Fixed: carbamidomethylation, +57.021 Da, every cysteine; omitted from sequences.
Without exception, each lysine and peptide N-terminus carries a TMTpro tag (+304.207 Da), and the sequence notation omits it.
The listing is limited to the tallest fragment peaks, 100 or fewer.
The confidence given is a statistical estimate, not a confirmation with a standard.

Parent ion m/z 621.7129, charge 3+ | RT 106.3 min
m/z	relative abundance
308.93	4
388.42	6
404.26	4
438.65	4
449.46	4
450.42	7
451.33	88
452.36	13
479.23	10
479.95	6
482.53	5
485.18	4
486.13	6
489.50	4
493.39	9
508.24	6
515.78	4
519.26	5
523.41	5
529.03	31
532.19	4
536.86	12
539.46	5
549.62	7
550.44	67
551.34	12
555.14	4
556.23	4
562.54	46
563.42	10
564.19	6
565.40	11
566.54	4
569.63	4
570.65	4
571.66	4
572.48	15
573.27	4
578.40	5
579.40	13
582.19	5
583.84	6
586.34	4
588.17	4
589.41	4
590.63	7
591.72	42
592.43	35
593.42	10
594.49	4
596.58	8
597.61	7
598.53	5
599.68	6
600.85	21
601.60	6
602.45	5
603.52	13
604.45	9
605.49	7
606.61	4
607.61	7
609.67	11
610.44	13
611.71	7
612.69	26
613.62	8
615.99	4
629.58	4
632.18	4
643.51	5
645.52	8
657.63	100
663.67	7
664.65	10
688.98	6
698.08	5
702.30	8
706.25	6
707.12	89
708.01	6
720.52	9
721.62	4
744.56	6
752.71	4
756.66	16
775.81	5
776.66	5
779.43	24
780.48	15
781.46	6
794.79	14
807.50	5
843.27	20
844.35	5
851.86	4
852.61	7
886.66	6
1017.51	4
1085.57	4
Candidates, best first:
  TFQYIVSGIVK (confidence 99%)
Modified residues: only the fixed ones
Elemental formula: C76[13C]14H145N15[15N]4O22
Calculated mass: 1862.1163 Da
Bond coverage: 6 of 10
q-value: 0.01
Observed mass: 1862.117 Da
Order not fixed by the main ion series: T1-I5
Explained peaks:
  451.33 y1 +K
  550.44 y2 +V
  720.52 y4 +GI
  807.50 y5 +S
  479.23 b5++
  529.03 b6++ +V
  572.48 b7++ +S
  600.85 b8++ +G
  657.63 b9++ +I
  707.12 b10++ +V
  645.52 y3-H2O
  591.72 y8++ or b8-H2O++
  452.36 y1 13C
  551.34 y2 13C
  721.62 y4 13C

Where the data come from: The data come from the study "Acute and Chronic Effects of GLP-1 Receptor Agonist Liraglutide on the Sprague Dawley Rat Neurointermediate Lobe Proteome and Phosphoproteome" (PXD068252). The sample material stems from Rattus norvegicus. Sample details: material: neurointermediate lobe of pituitary; strain: Sprague Dawley; fraction: 10. enzyme=trypsin. Acquisition: CID on Orbitrap Fusion Lumos. Expect fragment mass errors of up to 0.5 m/z.